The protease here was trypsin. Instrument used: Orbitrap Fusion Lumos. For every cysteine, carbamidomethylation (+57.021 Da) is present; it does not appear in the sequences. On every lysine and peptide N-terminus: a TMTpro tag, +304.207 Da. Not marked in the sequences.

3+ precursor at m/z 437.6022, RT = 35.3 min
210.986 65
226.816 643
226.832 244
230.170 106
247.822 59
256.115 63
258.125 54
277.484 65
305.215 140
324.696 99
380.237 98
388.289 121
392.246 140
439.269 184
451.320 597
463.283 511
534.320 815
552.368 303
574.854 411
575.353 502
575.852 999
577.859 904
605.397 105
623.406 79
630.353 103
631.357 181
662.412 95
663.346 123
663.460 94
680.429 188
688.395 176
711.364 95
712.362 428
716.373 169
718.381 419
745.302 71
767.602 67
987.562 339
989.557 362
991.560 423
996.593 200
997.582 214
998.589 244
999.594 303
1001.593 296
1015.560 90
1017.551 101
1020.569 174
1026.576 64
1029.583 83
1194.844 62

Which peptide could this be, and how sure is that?
SAAPGATK
Confidence: secure

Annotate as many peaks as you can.
- 305.215: whole tag
- 380.237: y5-H2O 2+
- 392.246: b1
- 451.320: y1
- 463.283: b2
- 534.320: b3
- 552.368: y2
- 605.397: y3-H2O
- 623.406: y3
- 662.412: y4-H2O
- 680.429: y4
- 688.395: b5

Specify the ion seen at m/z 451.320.
Peak at m/z 451.320, assigned y1: the last residue (K), charge 1+.

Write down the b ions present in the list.
b1, b2, b3 and b5.

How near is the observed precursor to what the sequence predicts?
With a calculated m/z of 437.6023, the error comes to -0.2 ppm.